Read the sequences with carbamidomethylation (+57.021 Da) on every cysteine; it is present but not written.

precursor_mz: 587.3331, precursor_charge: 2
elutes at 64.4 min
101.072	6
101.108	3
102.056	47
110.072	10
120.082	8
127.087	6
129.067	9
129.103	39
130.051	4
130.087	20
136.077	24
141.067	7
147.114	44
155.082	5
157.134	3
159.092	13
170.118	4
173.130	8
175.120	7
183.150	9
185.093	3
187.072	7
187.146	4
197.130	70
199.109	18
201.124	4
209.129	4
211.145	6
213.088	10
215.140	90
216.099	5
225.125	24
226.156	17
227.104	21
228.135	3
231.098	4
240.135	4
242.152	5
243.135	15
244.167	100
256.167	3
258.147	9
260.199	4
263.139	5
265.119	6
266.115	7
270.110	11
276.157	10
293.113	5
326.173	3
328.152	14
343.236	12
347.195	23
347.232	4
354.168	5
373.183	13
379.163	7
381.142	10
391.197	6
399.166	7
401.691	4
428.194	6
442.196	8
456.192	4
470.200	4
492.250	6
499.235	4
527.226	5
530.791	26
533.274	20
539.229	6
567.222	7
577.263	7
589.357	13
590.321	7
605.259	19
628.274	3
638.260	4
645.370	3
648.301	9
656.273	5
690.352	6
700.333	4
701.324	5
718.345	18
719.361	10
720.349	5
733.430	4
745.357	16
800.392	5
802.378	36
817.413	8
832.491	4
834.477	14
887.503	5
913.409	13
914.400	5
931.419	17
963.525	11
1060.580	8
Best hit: IPETNYIVPK
ID confidence: very high
PTMs: none
Theoretical neutral mass: 1172.6441 Da
Bonds covered: 8 of 9
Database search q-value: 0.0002
Organism: Candida albicans
Precursor neutral mass: 1172.652 Da
Stretches of unproven order: N5-Y6
Peak identities: 101.108: immonium K | 102.056: immonium E | 129.103: y1-H2O+ | 130.087: y1-NH3+ | 136.077: immonium Y | 147.114: y1+ | 183.150: a2+ | 211.145: b2+ | 226.156: y2-H2O+ | 244.167: y2+ | 328.152: int PET | 343.236: y3+ | 379.163: int TNY | 391.197: int NYI | 442.196: int PETN | 492.250: int TNYI | 530.791: y9++ | 605.259: int PETNY | 690.352: a6+ | 700.333: b6-H2O+ | 701.324: b6-NH3+ | 718.345: b6+ | 733.430: y6+ | 834.477: y7+ | 963.525: y8+ | 1060.580: y9+

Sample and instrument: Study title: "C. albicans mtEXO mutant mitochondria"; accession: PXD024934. The sample was prepared from Candida albicans. Experimental condition: material: isolated mitochondria; extract: FASP trypsin digest. Protein digestion was performed with trypsin. Measured on LTQ Orbitrap Elite (HCD).